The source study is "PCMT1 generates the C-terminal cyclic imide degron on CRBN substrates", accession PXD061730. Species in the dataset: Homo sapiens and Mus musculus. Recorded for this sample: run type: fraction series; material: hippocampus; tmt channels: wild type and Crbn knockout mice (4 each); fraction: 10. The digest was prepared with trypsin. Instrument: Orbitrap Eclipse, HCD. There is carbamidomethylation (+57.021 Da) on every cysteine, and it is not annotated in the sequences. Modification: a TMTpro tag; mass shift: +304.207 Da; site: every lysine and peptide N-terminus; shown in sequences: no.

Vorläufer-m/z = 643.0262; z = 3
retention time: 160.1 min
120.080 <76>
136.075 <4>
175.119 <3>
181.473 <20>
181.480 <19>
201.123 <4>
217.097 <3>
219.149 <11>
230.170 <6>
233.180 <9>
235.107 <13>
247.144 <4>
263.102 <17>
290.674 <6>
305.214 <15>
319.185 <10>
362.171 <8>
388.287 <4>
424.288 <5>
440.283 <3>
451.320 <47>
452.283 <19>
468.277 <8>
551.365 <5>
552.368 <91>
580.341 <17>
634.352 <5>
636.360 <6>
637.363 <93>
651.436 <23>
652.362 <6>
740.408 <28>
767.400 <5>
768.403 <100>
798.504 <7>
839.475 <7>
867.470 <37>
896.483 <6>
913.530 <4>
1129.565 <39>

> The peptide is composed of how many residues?
A total of 11 residues.

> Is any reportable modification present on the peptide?
No.

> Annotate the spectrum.
| m/z | ion |
|---|---|
| 451.320 | y1 +K |
| 552.368 | y2 +T |
| 651.436 | y3 +V |
| 798.504 | y4 +F |
| 913.530 | y5 +D |
| 452.283 | b1 +F |
| 580.341 | b2 +Q |
| 637.363 | b3 +G |
| 768.403 | b4 +M |
| 867.470 | b5 +V |
| 1129.565 | b7 +FD |
| 424.288 | a1 |
| 740.408 | a4 |
| 839.475 | a5 |
| 201.123 | int. VT |
| 219.149 | int. VF-CO |
| 235.107 | int. FD-CO |
| 247.144 | int. VF |
| 263.102 | int. FD |
| 362.171 | int. VFD |
| 120.080 | imm F |
| 305.214 | intact tag |

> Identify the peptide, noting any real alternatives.
FQGMVFDFVTK
Confidence: high, 99%

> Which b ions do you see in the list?
b1, b2, b3, b4, b5 and b7.

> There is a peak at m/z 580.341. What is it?
The annotation at m/z 580.341 is b2, which stands for the first 2 residues (FQ), charge 1+.

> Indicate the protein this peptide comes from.
Sodium channel protein type 2 subunit alpha (SCN2A, Q99250, Homo sapiens), residues 1520 to 1530; the same sequence is also encoded elsewhere (other genes: 1).